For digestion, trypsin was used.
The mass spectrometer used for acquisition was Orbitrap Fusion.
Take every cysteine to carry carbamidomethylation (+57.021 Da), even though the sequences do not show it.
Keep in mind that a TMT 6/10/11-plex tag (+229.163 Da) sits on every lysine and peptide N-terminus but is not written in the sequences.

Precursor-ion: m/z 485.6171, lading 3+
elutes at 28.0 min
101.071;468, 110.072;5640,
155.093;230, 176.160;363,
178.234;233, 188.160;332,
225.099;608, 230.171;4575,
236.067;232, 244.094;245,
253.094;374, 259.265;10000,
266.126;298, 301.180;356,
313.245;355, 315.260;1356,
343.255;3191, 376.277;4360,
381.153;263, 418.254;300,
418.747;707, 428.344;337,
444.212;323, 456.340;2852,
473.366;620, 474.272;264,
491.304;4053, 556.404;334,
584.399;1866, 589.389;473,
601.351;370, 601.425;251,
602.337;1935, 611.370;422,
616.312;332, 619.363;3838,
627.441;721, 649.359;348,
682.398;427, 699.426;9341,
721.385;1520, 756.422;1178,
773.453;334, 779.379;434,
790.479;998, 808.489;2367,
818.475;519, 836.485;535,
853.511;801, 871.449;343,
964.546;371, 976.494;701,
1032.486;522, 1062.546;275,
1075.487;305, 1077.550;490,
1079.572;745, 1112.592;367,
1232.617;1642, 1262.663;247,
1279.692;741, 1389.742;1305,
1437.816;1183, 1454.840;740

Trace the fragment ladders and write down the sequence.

For the precursor at m/z 485.6171 in charge state 3+, the neutral mass is 1453.829 Da.

Beginning at water plus a proton (19.018), read the y ions from the C-terminus:
y1 376.277: +357.259 = K(+229.16)
y2 491.304: +115.027 = D
y3 619.363: +128.059 = Q
y4 756.422: +137.059 = H
y5 871.449: +115.027 = D
y7 1112.592: +241.143 = a gap consistent with L/I + Q
Last y ion to MH+: 342.24 = L/I with the terminal +229.16

Series: b; read from: N-terminus; start: a proton (1.007):
b1 343.255: +342.248 = L/I with the terminal +229.16
b2 456.340: +113.085 = L/I
b3 584.399: +128.059 = Q
b4 699.426: +115.027 = D
b5 836.485: +137.059 = H
b6 964.546: +128.061 = Q
b7 1079.572: +115.026 = D
The last b ion falls 357.25 short of MH+ minus water, which corresponds to K(+229.16)

Spectrum assigned to IIQDHQDK (calc. 1453.829 Da). Telling L from I takes more than these masses.

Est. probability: 99%
Marked peaks: Imm-Q 101.071, Imm-H 110.072, internal-DH-CO 225.099, tag ion 230.171, internal-QD 244.094, internal-DH 253.094, internal-HQ 266.126, y3-H2O++ 301.180, a1+ 315.260, b1+ 343.255, y1+ 376.277, internal-QDH 381.153, b5++ 418.747, a2+ 428.344, b2+ 456.340, y2+ 491.304, a3+ 556.404, b3+ 584.399, y3-H2O+ 601.351, y3-NH3+ 602.337, y3+ 619.363, b4-NH3+ 682.398, b4+ 699.426, y4+ 756.422, a5+ 808.489, b5-H2O+ 818.475, b5+ 836.485, y5+ 871.449, b6+ 964.546, b7-NH3+ 1062.546, b7+ 1079.572, y7+ 1112.592, precursor+ 1454.840